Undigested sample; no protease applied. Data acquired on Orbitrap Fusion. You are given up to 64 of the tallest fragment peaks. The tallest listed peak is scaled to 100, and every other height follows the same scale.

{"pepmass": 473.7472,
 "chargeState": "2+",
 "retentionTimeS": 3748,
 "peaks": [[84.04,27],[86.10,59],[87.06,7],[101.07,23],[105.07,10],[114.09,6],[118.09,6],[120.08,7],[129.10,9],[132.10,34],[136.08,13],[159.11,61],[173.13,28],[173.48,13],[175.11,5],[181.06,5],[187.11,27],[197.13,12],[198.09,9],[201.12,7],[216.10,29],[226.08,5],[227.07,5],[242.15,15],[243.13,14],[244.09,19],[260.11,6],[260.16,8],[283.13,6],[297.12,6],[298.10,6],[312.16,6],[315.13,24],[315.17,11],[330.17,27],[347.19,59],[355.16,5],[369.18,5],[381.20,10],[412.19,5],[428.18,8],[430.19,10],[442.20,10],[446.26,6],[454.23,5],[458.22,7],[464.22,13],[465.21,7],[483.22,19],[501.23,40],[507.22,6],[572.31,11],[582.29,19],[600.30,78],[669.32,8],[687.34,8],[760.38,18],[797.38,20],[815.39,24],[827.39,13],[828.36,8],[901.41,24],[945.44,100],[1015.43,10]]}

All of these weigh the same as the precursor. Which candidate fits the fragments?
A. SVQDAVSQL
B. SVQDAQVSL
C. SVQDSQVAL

Final answer: A, SVQDAVSQL.

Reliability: 99%
Annotation:
- y_1, 132.10
- y_2, 260.16
- y_3, 347.19
- y_4, 446.26
- y_7, 760.38
- b_2, 187.11
- b_3, 315.17
- b_4, 430.19
- b_5, 501.23
- b_6, 600.30
- b_7, 687.34
- b_8, 815.39
- y_1-H2O, 114.09
- y_2-H2O, 242.15
- y_2-NH3, 243.13
- y_3-NH3, 330.17
- b_4-H2O, 412.19
- b_5-H2O, 483.22
- b_6-H2O, 582.29
- b_7-H2O, 669.32
- b_8-H2O, 797.38
- a_2, 159.11
- a_6, 572.31
- SQ-H2O internal, 198.09
- SQ internal, 216.10
- QD internal, 244.09
- QDA internal, 315.13
- imm Q-NH3, 84.04
- imm L/I, 86.10
- imm Q, 101.07